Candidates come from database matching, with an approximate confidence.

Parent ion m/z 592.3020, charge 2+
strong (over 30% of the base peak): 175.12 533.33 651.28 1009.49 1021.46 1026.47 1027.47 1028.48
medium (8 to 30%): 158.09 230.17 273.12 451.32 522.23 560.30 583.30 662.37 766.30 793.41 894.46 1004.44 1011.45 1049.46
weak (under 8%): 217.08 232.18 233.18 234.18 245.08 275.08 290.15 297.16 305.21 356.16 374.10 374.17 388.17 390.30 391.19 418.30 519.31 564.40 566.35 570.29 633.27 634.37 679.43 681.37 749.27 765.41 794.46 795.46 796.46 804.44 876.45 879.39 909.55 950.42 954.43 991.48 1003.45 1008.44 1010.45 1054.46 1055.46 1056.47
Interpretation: (+304.21)-LDEMTDR
ID confidence: firm, 99%
Lower-ranked matches: none in contention
Modified residues: a TMTpro tag on the N-terminus
Calculated monoisotopic mass: 1182.5875 Da
Matched intensity: 49%
Bonds covered: 6 of 6
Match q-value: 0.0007
Species: Mus musculus
Residues whose order the peaks leave open: none
Peaks accounted for: 158.09: y1-NH3; 175.12: y1; 217.08: int(TD); 245.08: int(DE); 273.12: y2-NH3; 290.15: y2; 305.21: whole tag; 374.17: y3-NH3; 390.30: a1; 391.19: y3; 418.30: b1; 522.23: y4; 533.33: b2; 583.30: p-H2O^2; 633.27: y5-H2O; 634.37: a3; 651.28: y5; 662.37: b3; 749.27: y6-NH3; 765.41: a4; 766.30: y6; 793.41: b4; 876.45: b5-H2O; 894.46: b5; 991.48: b6-H2O; 1009.49: b6

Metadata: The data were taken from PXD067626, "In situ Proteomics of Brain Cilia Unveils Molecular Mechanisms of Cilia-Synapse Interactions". The specimen is from Mus musculus. Sample conditions: extract: streptavidin-enriched biotinylated proteins; fraction: fraction 1. The protease used was trypsin. The data were collected using HCD fragmentation.